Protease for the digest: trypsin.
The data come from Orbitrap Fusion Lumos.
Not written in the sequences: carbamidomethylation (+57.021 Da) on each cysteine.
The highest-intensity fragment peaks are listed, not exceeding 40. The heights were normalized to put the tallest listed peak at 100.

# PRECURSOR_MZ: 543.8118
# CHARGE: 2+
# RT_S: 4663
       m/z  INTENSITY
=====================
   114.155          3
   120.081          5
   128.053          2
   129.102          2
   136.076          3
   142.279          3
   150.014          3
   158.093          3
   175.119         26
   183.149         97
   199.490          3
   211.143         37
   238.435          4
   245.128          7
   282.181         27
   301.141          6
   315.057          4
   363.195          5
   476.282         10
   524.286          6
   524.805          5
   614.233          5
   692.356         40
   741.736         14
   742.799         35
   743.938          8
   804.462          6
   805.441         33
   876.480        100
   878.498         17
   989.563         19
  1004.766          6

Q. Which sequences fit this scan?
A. PIALSEITSR (almost certain, 99%)

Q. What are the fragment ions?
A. 158.093 -> y1-NH3 | 175.119 -> y1 | 183.149 -> a2 | 211.143 -> b2 | 245.128 -> y2-NH3 | 282.181 -> b3 | 363.195 -> y3 | 476.282 -> y4 | 692.356 -> y6 | 805.441 -> y7 | 876.480 -> y8 | 989.563 -> y9

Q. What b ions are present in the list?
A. b2 and b3.

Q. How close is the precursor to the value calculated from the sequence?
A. That is an error of +0.9 ppm, since the calculated m/z is 543.8113.